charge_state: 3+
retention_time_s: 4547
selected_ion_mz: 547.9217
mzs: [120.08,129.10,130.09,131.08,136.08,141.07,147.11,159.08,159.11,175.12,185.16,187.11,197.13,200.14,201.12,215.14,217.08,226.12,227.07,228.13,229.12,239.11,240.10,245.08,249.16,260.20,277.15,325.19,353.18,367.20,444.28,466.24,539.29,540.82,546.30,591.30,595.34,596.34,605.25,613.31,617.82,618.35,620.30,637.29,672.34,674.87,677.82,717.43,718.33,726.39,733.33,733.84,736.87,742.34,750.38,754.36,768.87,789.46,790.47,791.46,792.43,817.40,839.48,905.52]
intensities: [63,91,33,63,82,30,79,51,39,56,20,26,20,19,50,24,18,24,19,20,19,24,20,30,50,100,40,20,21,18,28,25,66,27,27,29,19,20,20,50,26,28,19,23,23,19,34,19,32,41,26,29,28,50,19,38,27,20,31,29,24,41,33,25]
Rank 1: GTEDELDKYSEDLK - 0.99
Mods: none
Molecular formula: C69H108N16O30
Precursor error: +0.9 ppm
Bond coverage: 6 of 13
Neutral mass: 1640.743 Da
Fragment assignments: 147.11: y1+, 260.20: y2+, 591.30: y5+, 754.36: y6+, 677.82: y11++, 742.34: y12++, 159.08: b2+, 129.10: y1-H2O+, 130.09: y1-NH3+, 733.33: y12-H2O++, 141.07: b2-H2O+, 131.08: a2+, 136.08: immonium Y

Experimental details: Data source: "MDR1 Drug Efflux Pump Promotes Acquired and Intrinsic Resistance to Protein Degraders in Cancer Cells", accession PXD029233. Material from Homo sapiens was analysed. Cells lysed in HEPES/4% SDS; LysC and trypsin digestion; C18 and PGC cleanup; label-free nanoLC on a 50 cm C18 column with a 305 min gradient; Q Exactive or Q Exactive Plus, top-15 data-dependent acquisition. Experimental condition: strain: SUM159; material: cancer cells; resistance: MZ1-resistant; extract: total proteome. Enzyme: trypsin. Method used for fragmentation: HCD.